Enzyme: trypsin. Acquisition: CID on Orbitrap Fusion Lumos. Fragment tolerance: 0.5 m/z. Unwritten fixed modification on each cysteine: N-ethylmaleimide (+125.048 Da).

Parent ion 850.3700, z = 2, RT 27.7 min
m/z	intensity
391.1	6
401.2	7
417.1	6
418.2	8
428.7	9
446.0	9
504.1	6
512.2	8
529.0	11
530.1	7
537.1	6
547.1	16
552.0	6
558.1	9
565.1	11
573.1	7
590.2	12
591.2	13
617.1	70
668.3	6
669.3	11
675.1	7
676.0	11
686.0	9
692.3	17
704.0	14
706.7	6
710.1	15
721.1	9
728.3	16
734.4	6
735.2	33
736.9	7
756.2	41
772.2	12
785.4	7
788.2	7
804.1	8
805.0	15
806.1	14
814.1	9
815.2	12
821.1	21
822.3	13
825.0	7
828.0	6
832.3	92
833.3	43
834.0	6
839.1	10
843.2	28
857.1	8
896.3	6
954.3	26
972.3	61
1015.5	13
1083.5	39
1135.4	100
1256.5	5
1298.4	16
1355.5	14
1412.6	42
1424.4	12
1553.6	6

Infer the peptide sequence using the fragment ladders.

The precursor's neutral mass is 1698.725 Da, given m/z 850.3700 and charge 2+.

Reading the y ions from the C-terminus, with water plus a proton (19.018) as the start:
y? 391.1: +372.1 = possibly W + W
y? 617.1: +226.0 = maybe E + P, or L/I + L/I; order not shown
y? 843.2: +226.1 = maybe E + P, or L/I + L/I; order not shown
y? 972.3: +129.1 = E
y? 1135.4: +163.1 = Y
y? 1298.4: +163.0 = Y
y? 1355.5: +57.1 = G
y? 1412.6: +57.1 = G
From the last y ion to the intact peptide (MH+): 287.1 = maybe M + R, or T + W; order not shown

b series, reading in from the N-terminus, initial value a proton (1.007):
b? 565.1: +564.1 = an unresolved gap
b? 728.3: +163.2 = Y
b? 857.1: +128.8 = E
b? 954.3: +97.2 = P
b? 1083.5: +129.2 = E
b? 1424.4: +340.9 = maybe C(+125.05) + L/I; order not shown
b? 1553.6: +129.2 = E
End of the b ladder to MH+ - H2O: 128.1 = K/Q

From b 1424.4, y 391.1 and the neutral mass: 114.8 = D

These steps get as far as <gap 287.1>GGYYEPE<gap 226.0>DE(K/Q), leaving the gaps open.

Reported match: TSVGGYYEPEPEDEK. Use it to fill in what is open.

- TSV: calculated 287.148, observed 287.1
- PE: calculated 226.095, observed 226.0
The peptide's calculated mass is 1698.726 Da.

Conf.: 99%
Peaks accounted for: y_9 1135.4 | y_5 617.1 | y_8 972.3 | y_12 1412.6 | y_13^2+ 756.2 | b_10 1083.5 | y_7 843.2 | b_9 954.3 | b_7 728.3 | y_10 1298.4 | b_6-H2O 547.1 | b_7-H2O 710.1 | y_11 1355.5 | b_13 1424.4 | y_11-H2O^2+ 669.3 | b_6 565.1 | b_8-H2O 839.1 | b_8 857.1 | y_3 391.1 | a_6 537.1 | b_14 1553.6 | y_12^2+ 706.7